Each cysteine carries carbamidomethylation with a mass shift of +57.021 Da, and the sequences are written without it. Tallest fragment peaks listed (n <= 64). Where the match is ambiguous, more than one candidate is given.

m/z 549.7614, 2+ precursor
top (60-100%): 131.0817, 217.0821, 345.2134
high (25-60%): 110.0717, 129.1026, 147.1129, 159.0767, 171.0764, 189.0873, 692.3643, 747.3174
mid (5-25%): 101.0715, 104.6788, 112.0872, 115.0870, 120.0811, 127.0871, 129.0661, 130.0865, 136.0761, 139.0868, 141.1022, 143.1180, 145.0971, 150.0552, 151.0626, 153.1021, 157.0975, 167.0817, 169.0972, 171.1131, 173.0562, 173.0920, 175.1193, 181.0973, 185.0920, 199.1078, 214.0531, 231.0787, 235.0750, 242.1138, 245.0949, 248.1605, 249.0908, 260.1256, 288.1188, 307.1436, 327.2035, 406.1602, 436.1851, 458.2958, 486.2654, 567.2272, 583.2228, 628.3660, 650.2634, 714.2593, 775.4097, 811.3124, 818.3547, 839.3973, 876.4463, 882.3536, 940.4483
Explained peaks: {"129.1026": "y1-18", "130.0865": "y1-17", "131.0817": "a2", "147.1129": "y1", "159.0767": "b2", "242.1138": "b3-18", "248.1605": "y2", "260.1256": "b3", "327.2035": "y3-18", "345.2134": "y3", "458.2958": "y4", "628.3660": "y6-64", "692.3643": "y6", "839.3973": "y7", "876.4463": "y8-64", "940.4483": "y8"}
Proposed sequence: SATM(ox)SM(ox)IPTK
Chance of being right: 99%
Formula: C44H79N11O17S2
Calculated monoisotopic mass: 1097.5097 Da
Precursor error: -1.3 ppm
Intensity explained: 41%
Bonds covered: 7 of 9
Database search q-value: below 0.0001
From protein: Glyceraldehyde-3-phosphate dehydrogenase (gap, A0ABR4R983)
Probable second peptide in the scan: TDAPM(ox)MECK/2 at m/z 549.72, with b2 217.0821, b3 288.1188, y2 307.1436, y3 436.1851, y4 567.2272, y5 714.2593, y6 811.3124, y7 882.3536

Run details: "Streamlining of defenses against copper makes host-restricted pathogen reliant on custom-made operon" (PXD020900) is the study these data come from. The sample comes from Bordetella bronchiseptica. French press lysis; ultracentrifugation into soluble and insoluble fractions; short SDS-PAGE stacking, one gel slice per sample, in-gel trypsin digestion; nanoLC C18 500 mm, 170 min gradient; Q Exactive HCD top-15 DDA. Experimental condition: material: cells; medium: Stainer-Scholte medium. The sample was digested using trypsin. The instrument used was Q Exactive.